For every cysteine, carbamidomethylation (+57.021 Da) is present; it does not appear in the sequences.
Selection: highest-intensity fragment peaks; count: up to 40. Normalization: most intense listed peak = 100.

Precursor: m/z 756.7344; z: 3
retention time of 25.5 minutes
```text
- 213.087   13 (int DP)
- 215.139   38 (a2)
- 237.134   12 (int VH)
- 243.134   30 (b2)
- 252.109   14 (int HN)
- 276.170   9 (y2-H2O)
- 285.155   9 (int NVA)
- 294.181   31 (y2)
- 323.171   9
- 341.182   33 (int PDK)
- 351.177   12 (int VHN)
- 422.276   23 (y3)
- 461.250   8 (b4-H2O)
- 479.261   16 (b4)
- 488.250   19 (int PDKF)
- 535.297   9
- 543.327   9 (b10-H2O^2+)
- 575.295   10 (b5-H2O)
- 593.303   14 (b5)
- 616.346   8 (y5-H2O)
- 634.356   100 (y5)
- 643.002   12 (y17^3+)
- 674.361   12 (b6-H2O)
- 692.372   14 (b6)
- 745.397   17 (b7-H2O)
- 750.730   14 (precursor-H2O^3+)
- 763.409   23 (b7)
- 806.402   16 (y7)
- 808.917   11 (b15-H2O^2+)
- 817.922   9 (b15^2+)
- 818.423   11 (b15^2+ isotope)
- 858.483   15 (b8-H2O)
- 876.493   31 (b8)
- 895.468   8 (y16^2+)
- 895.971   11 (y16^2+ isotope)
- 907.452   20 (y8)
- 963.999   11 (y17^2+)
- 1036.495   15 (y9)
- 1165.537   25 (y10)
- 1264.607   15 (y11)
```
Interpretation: ELVHNVALKVEETGDPDKFK, probability 99%
Elemental formula: C101H162N26O33
Monoisotopic mass: 2267.1798 Da
Matched intensity: 97%
Bond coverage: 15 of 19
Protein match: Large ribosomal subunit assembly factor BipA (bipA, B6EGQ8)
Residues: 342-361
Protein's organism: Aliivibrio salmonicida
Measured neutral mass: 2267.181 Da
Residues the ladder does not order: E1-L2, G14-D15, P16-D17, F19-K20

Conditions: The sample originates from Aliivibrio salmonicida LFI1238. Recorded for this sample: strain: LFI1238; medium: minimal medium with 1% beta-chitin as sole carbon source; time: mid-exponential phase. The sample was digested using trypsin. How were the spectra acquired? On Q Exactive, using HCD.